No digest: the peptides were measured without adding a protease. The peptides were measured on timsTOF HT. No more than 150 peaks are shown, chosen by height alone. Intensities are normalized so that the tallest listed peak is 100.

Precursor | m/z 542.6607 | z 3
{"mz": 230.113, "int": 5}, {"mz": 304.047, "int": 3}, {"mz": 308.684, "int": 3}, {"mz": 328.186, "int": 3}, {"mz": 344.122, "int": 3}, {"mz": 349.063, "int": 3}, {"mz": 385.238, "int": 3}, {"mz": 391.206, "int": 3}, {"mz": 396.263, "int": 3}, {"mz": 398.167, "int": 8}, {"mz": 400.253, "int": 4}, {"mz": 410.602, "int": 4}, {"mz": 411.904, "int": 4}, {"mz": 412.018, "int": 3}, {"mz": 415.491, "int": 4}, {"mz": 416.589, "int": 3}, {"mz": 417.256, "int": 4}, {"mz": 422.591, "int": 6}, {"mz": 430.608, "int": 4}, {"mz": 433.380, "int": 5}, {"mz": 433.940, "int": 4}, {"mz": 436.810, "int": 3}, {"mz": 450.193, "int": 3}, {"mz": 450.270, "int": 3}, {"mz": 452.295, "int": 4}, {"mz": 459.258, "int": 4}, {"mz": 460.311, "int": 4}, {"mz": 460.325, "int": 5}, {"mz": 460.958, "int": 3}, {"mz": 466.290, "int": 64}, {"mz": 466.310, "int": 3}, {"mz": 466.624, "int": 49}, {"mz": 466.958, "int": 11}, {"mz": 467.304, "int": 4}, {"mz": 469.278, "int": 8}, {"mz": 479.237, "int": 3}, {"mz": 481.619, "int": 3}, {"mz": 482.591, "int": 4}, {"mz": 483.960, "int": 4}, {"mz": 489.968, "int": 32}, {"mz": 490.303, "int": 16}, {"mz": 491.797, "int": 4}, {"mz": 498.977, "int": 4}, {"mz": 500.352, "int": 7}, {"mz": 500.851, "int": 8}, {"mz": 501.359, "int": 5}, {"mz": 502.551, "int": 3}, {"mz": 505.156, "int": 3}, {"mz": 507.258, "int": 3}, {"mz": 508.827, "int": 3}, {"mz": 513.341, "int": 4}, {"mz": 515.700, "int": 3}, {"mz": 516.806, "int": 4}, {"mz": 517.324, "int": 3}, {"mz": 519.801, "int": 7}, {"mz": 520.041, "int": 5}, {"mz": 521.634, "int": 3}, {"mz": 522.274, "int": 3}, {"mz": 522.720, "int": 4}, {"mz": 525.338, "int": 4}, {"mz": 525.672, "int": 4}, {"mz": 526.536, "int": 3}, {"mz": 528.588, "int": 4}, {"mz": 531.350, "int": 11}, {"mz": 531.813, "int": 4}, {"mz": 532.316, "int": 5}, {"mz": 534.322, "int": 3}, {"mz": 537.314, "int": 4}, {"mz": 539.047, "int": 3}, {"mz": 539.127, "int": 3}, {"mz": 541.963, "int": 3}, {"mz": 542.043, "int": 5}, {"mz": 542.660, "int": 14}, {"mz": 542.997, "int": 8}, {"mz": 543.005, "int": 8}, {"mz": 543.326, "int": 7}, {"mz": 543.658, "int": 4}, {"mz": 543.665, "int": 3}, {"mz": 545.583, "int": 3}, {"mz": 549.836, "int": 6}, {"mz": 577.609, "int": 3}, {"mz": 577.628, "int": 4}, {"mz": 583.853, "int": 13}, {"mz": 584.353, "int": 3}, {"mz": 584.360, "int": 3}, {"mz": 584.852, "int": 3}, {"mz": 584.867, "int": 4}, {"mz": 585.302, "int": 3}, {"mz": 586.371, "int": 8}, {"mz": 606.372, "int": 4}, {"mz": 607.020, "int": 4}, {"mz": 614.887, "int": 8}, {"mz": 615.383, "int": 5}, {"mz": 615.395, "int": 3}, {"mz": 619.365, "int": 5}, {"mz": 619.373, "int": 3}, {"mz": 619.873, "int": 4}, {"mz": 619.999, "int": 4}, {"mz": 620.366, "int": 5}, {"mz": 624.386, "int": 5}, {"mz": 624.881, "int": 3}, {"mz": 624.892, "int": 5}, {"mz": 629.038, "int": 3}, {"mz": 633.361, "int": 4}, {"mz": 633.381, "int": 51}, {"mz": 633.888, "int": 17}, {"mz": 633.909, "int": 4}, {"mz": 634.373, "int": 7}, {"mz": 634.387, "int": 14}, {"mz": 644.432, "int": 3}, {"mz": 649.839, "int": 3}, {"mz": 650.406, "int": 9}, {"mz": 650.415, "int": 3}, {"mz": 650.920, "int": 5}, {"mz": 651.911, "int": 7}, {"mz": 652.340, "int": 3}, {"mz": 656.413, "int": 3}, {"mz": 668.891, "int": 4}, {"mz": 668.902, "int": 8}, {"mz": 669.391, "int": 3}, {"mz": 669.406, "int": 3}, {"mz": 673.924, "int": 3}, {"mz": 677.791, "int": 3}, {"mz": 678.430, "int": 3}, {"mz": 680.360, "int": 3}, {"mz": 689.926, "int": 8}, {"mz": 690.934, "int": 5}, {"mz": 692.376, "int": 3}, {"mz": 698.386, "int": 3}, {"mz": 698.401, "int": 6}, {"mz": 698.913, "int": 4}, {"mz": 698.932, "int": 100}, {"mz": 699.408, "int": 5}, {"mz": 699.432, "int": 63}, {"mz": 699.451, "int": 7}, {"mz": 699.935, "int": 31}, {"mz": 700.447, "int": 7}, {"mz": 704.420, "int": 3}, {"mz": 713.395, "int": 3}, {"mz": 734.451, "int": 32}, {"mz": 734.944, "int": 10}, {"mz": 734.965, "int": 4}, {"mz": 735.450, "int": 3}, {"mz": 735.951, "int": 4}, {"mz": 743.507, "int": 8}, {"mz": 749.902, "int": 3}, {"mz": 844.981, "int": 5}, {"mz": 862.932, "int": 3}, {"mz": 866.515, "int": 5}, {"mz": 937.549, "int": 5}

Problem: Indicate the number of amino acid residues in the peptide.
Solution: 17 residues in total.

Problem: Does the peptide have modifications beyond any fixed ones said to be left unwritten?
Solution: Modifications to report: none.

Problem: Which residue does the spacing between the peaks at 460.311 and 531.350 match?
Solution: They sit 71.039 apart, and that matches alanine (A) (residue mass 71.037).

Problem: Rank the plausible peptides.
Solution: SAAPAGGDKKVIATKVL, probability 99%

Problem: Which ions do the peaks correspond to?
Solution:
230.11,b3
398.17,internal PAGGD
400.25,internal ATKV
460.31,y4
466.29,y14+++
466.62,y14+++ isotope
466.96,y14+++ 2nd isotope
489.97,y15+++
490.30,y15+++ isotope
500.35,y9++
500.85,y9++ isotope
513.34,y5-H2O
531.35,y5
542.66,prec+++
543.00,prec+++ isotope
586.37,y11++
606.37,y12-NH3++
614.89,y12++
615.38,y12++ isotope
644.43,y6
650.41,y13++
689.93,y14-H2O++
698.40,b15++
698.93,y14++
699.43,y14++ isotope
699.94,y14++ 2nd isotope
734.45,y15++
743.51,y7